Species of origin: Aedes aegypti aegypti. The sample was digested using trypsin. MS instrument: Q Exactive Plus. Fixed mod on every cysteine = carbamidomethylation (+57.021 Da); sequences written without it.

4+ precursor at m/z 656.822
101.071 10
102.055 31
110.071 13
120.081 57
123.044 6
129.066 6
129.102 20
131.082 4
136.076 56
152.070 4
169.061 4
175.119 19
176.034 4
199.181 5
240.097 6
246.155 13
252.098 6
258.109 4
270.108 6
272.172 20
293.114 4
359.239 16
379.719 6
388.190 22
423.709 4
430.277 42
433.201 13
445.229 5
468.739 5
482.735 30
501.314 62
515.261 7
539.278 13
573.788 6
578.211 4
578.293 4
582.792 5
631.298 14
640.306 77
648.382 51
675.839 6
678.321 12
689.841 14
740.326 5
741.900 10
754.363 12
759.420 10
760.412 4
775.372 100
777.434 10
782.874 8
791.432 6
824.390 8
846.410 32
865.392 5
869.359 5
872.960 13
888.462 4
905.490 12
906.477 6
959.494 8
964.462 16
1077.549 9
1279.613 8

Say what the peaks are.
{"101.071": "Imm-Q", "102.055": "Imm-E", "110.071": "Imm-H", "136.076": "Imm-Y", "175.119": "y1", "240.097": "QE-18 internal", "258.109": "QE internal", "272.172": "y2", "388.190": "y6^2+", "423.709": "y7^2+", "433.201": "b7^2+", "445.229": "b4", "482.735": "b8^2+", "515.261": "y4", "539.278": "b9^2+", "573.788": "b10-18^2+", "582.792": "b10^2+", "631.298": "b11-18^2+", "640.306": "b11^2+", "678.321": "y5", "689.841": "b12^2+", "754.363": "b13^2+", "775.372": "y6", "782.874": "b14^2+", "824.390": "b15-18^2+", "846.410": "y7", "865.392": "b7", "959.494": "y8", "964.462": "b8", "1077.549": "b9", "1279.613": "b11"}

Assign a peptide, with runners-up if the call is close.
HGLHYQEVISDVEGTLAPYNEPR (99%)

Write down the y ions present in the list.
y1, y2, y4, y5, y6, y7 and y8.

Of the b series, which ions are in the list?
b4, b7, b8, b9, b10, b11, b12, b13 and b14.